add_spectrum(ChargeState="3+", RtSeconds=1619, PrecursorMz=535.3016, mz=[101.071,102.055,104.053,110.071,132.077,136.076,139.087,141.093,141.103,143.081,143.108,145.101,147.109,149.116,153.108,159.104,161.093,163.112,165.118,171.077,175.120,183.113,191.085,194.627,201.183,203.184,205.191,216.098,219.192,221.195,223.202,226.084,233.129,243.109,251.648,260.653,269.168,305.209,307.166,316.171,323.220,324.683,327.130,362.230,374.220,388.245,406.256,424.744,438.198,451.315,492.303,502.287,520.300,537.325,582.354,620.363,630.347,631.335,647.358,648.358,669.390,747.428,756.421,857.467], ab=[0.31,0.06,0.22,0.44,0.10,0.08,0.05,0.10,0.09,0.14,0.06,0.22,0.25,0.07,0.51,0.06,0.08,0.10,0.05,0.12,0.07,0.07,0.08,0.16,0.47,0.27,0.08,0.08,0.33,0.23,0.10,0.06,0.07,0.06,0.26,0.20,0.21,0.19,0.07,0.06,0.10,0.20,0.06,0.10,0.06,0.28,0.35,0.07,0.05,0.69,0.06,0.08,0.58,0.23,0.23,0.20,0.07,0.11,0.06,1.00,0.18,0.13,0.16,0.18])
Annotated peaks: imm. Q = 101.071, imm. M = 104.053, cleaved tag = 305.209, b1 = 406.256, y1 = 451.315, a2 = 492.303, b2-H2O = 502.287, b2 = 520.300, y2 = 582.354, a3 = 620.363, b3-H2O = 630.347, b3-NH3 = 631.335, b3 = 648.358, y3 = 669.390, b4 = 747.428, y4 = 756.421, y5 = 857.467
Possible sequences: {"[iTRAQ8plex]-TNQVTSSMK[iTRAQ8plex]": "99%"}
Mods: an iTRAQ 8-plex tag on the N-terminus and an iTRAQ 8-plex tag on K9; Chemical formula: C53[13C]14H118N18[15N]2O22S; Monoisotopic mass: 1602.8861 Da; Mass error: -1.9 ppm; Bonds covered: 8 of 8; Protein match: RUN and FYVE domain-containing protein 1 (RUFY1, A0A452G2L1); Taxon: Capra hircus

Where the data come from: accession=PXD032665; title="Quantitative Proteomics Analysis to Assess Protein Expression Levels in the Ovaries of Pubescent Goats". Species: Capra hircus. Conditions of this sample: strain: Anhui white goat; material: ovary; itraq mix: prepubertal and pubertal ovaries. Cleaved with trypsin. Acquisition was done on Q Exactive HF.